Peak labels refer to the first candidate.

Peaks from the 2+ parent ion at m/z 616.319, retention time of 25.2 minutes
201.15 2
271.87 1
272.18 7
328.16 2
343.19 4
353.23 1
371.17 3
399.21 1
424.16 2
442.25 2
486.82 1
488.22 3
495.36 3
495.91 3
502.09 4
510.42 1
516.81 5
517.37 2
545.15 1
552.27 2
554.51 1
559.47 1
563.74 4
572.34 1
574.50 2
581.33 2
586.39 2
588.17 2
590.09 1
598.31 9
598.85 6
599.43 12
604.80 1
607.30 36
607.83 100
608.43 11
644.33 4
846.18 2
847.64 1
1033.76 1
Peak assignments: 644.33: y_5, 488.22: y_8++, 516.81: y_9++, 371.17: y_6-H2O++, 607.30: prec-H2O++
Rank 1: QAGESDVKIER (99%)
PTMs: none
Calculated monoisotopic mass: 1230.6204 Da
Matched intensity: 20%
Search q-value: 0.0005
Species: Arabidopsis thaliana

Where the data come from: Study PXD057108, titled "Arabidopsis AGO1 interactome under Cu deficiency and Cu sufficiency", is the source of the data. In terms of species, the sample is from Arabidopsis thaliana. The sample: strain: Col-0; material: seedlings; time: 12 days growth; extract: Strep-Tactin affinity purification of TST-AGO1 complexes. The protease here was trypsin. Fragmentation by CID; spectra measured on Orbitrap Fusion. MS2 resolution: low (0.5 m/z tolerance).